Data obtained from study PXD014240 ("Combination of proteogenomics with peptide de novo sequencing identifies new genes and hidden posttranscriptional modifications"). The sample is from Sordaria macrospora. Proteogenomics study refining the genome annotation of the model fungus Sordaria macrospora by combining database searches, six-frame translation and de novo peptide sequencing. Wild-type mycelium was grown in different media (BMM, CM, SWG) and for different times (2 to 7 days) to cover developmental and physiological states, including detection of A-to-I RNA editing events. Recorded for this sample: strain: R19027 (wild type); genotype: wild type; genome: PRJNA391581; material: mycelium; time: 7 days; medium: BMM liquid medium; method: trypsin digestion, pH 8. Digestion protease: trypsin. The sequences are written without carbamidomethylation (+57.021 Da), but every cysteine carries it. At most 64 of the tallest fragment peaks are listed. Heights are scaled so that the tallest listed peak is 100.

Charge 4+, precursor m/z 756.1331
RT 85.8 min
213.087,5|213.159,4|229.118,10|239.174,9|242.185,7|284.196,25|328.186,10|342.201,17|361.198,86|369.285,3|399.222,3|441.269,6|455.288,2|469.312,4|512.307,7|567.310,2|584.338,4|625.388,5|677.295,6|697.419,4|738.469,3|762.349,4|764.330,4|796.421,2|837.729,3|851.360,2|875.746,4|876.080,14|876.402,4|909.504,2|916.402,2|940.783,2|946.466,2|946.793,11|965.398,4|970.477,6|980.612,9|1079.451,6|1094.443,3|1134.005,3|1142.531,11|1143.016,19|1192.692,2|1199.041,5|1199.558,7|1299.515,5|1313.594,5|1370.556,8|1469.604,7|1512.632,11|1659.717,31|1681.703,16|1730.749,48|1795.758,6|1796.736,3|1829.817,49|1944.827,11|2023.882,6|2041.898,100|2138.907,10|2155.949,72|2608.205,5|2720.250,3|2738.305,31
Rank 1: LAVIDLLKNPDVAFFRDENSSSNDWR
Conf.: 0.99
Formula: C134H205N37O43
Calculated monoisotopic mass: 3020.4992 Da
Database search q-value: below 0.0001
Protein match: glucokinase (SMACR_01265, A0A8S8ZXR2)
Organism: Sordaria macrospora
Fragment matches: 213.09 is int. PD, 213.16 is int. VI, 229.12 is int. ID, 242.19 is int. LK, 284.20 is b3+, 328.19 is int. VID, 342.20 is int. IDL, 361.20 is y2+, 399.22 is int. AVID, 441.27 is int. VIDL, 455.29 is int. IDLL, 469.31 is int. LLKN, 512.31 is b5+, 625.39 is b6+, 677.30 is y5+, 738.47 is b7+, 764.33 is y6+, 851.36 is y7+, 875.75 is y22+++, 946.47 is y24+++, 965.40 is y8+, 980.61 is b9+, 1094.44 is y9+, 1134.01 is y19-NH3++, 1142.53 is y19++, 1192.69 is b11+, 1512.63 is y12+, 1659.72 is y13+, 1730.75 is y14+, 1829.82 is y15+, 1944.83 is y16+, 2023.88 is y17-H2O+, 2041.90 is y17+, 2138.91 is y18-NH3+, 2155.95 is y18+, 2608.21 is y22-NH3+, 2738.31 is y23+